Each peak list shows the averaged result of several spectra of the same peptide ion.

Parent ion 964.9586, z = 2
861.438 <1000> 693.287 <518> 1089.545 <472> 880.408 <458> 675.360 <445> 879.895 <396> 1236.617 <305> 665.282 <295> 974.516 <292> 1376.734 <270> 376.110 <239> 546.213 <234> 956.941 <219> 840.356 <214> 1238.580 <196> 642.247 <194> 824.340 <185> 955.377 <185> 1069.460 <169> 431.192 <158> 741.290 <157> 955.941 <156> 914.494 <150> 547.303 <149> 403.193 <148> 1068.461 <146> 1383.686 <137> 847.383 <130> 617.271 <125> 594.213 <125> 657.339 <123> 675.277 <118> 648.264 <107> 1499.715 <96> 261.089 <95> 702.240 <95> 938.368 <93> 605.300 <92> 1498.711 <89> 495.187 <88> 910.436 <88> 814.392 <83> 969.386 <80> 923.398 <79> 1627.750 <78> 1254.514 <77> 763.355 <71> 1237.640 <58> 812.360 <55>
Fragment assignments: 547.303 y5 | 675.360 y6 +Q | 861.438 y7 +W | 974.516 y8 +I | 1089.545 y9 +D | 1236.617 y10 +F | 1383.686 y11 +F | 1498.711 y12 +D | 1627.750 y13 +E | 879.895 y14^2 +M | 431.192 b4 | 546.213 b5 +D | 693.287 b6 +F | 840.356 b7 +F | 955.377 b8 +D | 1068.461 b9 +I | 675.277 b6-H2O | 403.193 a4 | 665.282 a6 | 812.360 a7 | 955.941 parent-H2O^2 | 261.089 ME internal | 376.110 MED internal | 880.408 y14^2 iso1 | 1069.460 b9 iso1 | 1237.640 y10 iso1 | 1499.715 y12 iso1
Putative peptide: AVMEDFFDIWQETVAK
Assignment confidence: 0.99
Modifications: none | Formula: C89H129N19O27S | Residues whose order the peaks leave open: A1-V2, E12-K16

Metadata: Sample: Zea mays. Method used for fragmentation: CID.